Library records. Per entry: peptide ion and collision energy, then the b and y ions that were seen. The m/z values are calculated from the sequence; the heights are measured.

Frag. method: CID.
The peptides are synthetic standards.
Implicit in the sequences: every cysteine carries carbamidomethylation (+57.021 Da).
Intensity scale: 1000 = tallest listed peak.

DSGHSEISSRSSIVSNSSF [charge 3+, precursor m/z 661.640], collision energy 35
199.077|3 (b4 2+)
203.066|2 (b2)
253.118|76 (y2)
260.088|9 (b3)
307.114|3 (b6 2+)
340.150|38 (y3)
397.147|15 (b4)
407.172|16 (b8 2+)
450.688|19 (b9 2+)
454.193|36 (y4)
484.179|20 (b5)
541.225|244 (y5)
542.275|86 (y10 2+)
572.255|97 (b11 2+)
613.221|60 (b6)
615.771|92 (b12 2+)
629.307|338 (y12 2+)
640.294|234 (y6)
672.313|262 (b13 2+)
685.849|15 (y13 2+)
721.847|467 (b14 2+)
726.305|20 (b7)
753.378|33 (y7)
765.363|191 (b15 2+)
793.886|21 (y15 2+)
813.337|79 (b8)
822.385|170 (b16 2+)
840.410|23 (y8)
862.416|7 (y16 2+)
865.901|486 (b17 2+)
890.927|21 (y17 2+)
900.369|432 (b9)
909.417|1000 (b18 2+)
927.442|14 (y9)
934.443|11 (y18 2+)
1056.470|6 (b10)
1143.503|2 (b11)
1170.575|1 (y11)
1230.535|5 (b12)
1343.619|5 (b13)
1442.687|2 (b14)

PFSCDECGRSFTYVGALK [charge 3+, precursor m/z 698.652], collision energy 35
244.166|9 (y5 2+)
245.128|45 (b2)
260.197|9 (y2)
331.234|8 (y3)
332.160|14 (b3)
388.255|12 (y4)
449.755|13 (y8 2+)
487.324|27 (y5)
492.191|14 (b4)
493.271|17 (y9 2+)
555.211|43 (b9 2+)
571.322|17 (y10 2+)
598.727|45 (b10 2+)
599.833|36 (y11 2+)
607.218|61 (b5)
650.387|39 (y6)
722.785|14 (b12 2+)
736.261|16 (b6)
744.369|164 (y13 2+)
751.435|42 (y7)
801.883|60 (y14 2+)
804.316|44 (b13 2+)
853.851|24 (b14 2+)
881.898|74 (y15 2+)
882.361|87 (b15 2+)
896.291|20 (b7)
898.503|15 (y8)
917.880|42 (b16 2+)
925.414|1000 (y16 2+)
953.313|18 (b8)
974.422|62 (b17 2+)
985.535|23 (y9)
998.948|294 (y17 2+)
1141.636|4 (y10)
1196.446|5 (b10)
1198.658|3 (y11)
1343.514|4 (b11)
1444.562|1 (b12)
1607.625|1 (b13)

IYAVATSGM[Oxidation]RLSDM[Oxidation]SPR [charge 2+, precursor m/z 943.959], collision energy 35
272.172|15 (y2)
277.155|7 (b2)
348.192|26 (b3)
359.204|19 (y3)
447.260|6 (b4)
489.245|11 (y8 2+)
506.239|765 (y4)
518.297|13 (b5)
533.771|4 (b10 2+)
591.274|1 (y10 2+)
619.345|11 (b6)
621.266|27 (y5)
634.790|11 (y11 2+)
685.314|9 (y12 2+)
691.343|14 (b13 2+)
706.377|8 (b7)
708.298|27 (y6)
763.398|13 (b8)
770.366|10 (y14 2+)
805.885|17 (y15 2+)
808.376|11 (b15 2+)
821.382|35 (y7)
887.417|31 (y16 2+)
910.434|22 (b9)
977.483|6 (y8)
1066.535|17 (b10)
1124.519|17 (y9)
1179.619|23 (b11)
1181.540|6 (y10)
1266.651|20 (b12)
1268.572|2 (y11)
1369.620|1 (y12)
1381.678|1000 (b13)
1440.657|3 (y13)
1528.713|11 (b14)
1610.762|4 (y15)
1615.745|30 (b15)
1712.798|7 (b16)

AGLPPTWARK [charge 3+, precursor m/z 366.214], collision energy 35
129.066|170 (b2)
147.113|39 (y1)
152.111|1 (y2 2+)
242.150|119 (b3)
280.669|13 (y4 2+)
303.214|11 (y2)
331.193|17 (y5 2+)
339.203|25 (b4)
374.251|14 (y3)
379.719|22 (y6 2+)
428.245|1000 (y7 2+)
436.255|33 (b5)
475.764|47 (b9 2+)
484.787|287 (y8 2+)
513.298|457 (y9 2+)
537.303|2 (b6)
560.330|67 (y4)
661.378|3 (y5)
723.382|1 (b7)
758.431|2 (y6)
855.484|1 (y7)